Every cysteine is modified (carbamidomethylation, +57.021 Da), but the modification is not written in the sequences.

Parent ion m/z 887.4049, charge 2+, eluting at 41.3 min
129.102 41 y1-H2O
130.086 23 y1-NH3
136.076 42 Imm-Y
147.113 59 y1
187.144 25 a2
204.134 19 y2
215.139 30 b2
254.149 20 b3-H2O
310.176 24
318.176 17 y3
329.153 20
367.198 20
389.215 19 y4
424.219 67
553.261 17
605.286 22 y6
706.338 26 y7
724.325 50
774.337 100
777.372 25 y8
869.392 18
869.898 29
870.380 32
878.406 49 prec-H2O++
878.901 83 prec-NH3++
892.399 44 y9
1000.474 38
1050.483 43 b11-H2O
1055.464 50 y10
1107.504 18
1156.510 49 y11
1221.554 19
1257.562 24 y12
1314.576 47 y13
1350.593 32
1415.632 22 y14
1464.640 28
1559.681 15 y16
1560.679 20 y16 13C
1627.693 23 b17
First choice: LTGSTGTTYDATTDANGK - very high, 99%
Modified residues: none | Molecular formula: C72H116N20O32 | Precursor error: -6.3 ppm

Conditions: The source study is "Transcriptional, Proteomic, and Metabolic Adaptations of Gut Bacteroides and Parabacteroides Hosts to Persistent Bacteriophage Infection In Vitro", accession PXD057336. Peptides were produced with trypsin as the protease. The mass spectrometer used was Orbitrap Exploris 480, with HCD as the fragmentation method.